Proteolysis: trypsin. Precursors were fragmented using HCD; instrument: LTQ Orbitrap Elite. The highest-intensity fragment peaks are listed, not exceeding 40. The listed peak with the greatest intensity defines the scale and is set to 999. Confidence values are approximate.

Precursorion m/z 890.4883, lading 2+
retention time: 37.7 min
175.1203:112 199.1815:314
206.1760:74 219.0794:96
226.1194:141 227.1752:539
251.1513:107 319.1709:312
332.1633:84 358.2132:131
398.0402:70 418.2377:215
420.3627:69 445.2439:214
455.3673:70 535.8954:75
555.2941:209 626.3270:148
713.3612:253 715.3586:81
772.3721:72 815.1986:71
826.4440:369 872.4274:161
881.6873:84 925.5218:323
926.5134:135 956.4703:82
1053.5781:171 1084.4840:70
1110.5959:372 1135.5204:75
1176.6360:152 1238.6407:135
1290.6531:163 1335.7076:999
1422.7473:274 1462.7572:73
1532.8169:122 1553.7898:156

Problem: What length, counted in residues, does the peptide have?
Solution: 17 amino acid residues.

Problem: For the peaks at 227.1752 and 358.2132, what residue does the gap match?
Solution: The residue matching the gap of 131.0380 is methionine (M), residue mass 131.0405.

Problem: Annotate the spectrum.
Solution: 175.1203 y1; 319.1709 y3; 418.2377 y4; 555.2941 y5; 626.3270 y6; 713.3612 y7; 826.4440 y8; 925.5218 y9; 1053.5781 y10; 1110.5959 y11; 1238.6407 y12; 1335.7076 y13; 1422.7473 y14; 1553.7898 y15; 227.1752 b2; 358.2132 b3; 445.2439 b4; 199.1815 a2; 219.0794 internal MS; 226.1194 internal PQ; 332.1633 internal LMS

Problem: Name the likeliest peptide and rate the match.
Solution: LLMSPQGQVLSAHVSGR
Match confidence: fairly high

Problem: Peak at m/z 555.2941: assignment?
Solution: The peak at m/z 555.2941 comes from y5, that is, the last 5 residues (HVSGR), charge 1+.

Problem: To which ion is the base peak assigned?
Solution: m/z 1335.7076: y13, the last 13 residues (PQGQVLSAHVSGR), charge 1+.

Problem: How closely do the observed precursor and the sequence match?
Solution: +8.9 ppm, based on a calculated m/z of 890.4803.

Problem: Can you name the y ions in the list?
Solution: y1, y3, y4, y5, y6, y7, y8, y9, y10, y11, y12, y13, y14 and y15.